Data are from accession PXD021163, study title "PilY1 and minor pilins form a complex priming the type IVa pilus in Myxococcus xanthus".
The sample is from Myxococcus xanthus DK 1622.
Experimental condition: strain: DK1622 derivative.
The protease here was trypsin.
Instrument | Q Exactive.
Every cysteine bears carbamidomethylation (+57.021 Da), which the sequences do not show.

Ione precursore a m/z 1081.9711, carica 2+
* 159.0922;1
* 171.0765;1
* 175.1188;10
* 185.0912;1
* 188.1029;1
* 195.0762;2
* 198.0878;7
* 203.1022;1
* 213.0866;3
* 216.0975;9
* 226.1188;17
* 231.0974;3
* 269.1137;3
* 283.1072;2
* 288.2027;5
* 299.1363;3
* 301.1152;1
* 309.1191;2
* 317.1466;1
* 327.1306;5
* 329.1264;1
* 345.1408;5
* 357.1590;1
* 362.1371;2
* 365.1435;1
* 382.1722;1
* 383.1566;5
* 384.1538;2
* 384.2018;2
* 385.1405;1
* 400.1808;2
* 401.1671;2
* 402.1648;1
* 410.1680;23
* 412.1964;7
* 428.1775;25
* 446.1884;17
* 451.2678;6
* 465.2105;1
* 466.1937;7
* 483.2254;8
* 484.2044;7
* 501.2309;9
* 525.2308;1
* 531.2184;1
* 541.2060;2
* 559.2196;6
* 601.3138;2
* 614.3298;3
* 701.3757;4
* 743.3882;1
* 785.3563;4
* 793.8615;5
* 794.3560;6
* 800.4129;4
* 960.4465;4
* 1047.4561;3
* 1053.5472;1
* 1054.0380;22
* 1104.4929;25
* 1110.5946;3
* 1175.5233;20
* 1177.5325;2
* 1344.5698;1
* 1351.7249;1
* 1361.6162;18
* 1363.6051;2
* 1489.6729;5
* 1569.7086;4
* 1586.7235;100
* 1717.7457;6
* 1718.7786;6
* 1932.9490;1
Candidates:
#1 ETNTMPQWAGSCWYYLR - confident, 99%
Mods: only the fixed ones
Molecular formula: C97H135N25O28S2
Theoretical neutral mass: 2161.9350 Da
Error: -3.4 ppm
Bond coverage: 15 of 16
Measured neutral mass: 2161.928 Da
Order taken from the database: E1-T2
Ions assigned: 159.0922 = immonium W, 175.1188 = y1+, 188.1029 = internal-TN-CO, 198.0878 = internal-TN-H2O, 203.1022 = a2+, 213.0866 = b2-H2O+, 216.0975 = internal-TN, 226.1188 = internal-PQ, 231.0974 = b2+, 288.2027 = y2+, 317.1466 = a3+, 327.1306 = b3-H2O+, 345.1408 = b3+, 357.1590 = internal-MPQ, 412.1964 = internal-PQW, 428.1775 = b4-H2O+, 446.1884 = b4+, 451.2678 = y3+, 559.2196 = b5-H2O+, 614.3298 = y4+, 785.3563 = y12-NH3++, 793.8615 = y12++, 794.3560 = y12++ iso1, 800.4129 = y5+, 960.4465 = y6+, 1047.4561 = y7+, 1104.4929 = y8+, 1175.5233 = y9+, 1344.5698 = y10-NH3+, 1361.6162 = y10+, 1489.6729 = y11+, 1569.7086 = y12-NH3+, 1586.7235 = y12+, 1717.7457 = y13+